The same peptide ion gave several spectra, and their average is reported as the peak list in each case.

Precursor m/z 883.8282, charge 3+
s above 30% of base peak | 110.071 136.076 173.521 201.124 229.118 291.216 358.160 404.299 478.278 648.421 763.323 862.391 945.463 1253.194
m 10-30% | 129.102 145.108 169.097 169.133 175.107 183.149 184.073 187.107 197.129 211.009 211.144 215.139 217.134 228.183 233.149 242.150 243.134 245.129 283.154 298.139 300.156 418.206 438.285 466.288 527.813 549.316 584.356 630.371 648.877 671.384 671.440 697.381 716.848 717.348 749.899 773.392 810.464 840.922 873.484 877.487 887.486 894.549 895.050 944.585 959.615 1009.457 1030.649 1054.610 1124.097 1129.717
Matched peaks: y1 291.22, y2 404.30, y7 959.62, y8 1030.65, y9 1129.72, y11^2+ 671.44, y15^2+ 894.55, b3 418.21, b6 763.32, b7 862.39, b8 1009.46, IAD internal 300.16, intact tag 145.11, y15^2+ isotope 895.05
Proposed peptides:
1) (+144.10)-SGETEDVFIADLVVALRTGQIK(+144.10): high, 90%
Molecular formula: C112[13C]6H197N29[15N]2O37 | Explained intensity: 27% | Bonds covered: 10 of 21 | Source protein: Enolase (ENO, Q8IJN7)

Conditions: The sample was obtained from Plasmodium falciparum. Fragmentation technique: HCD.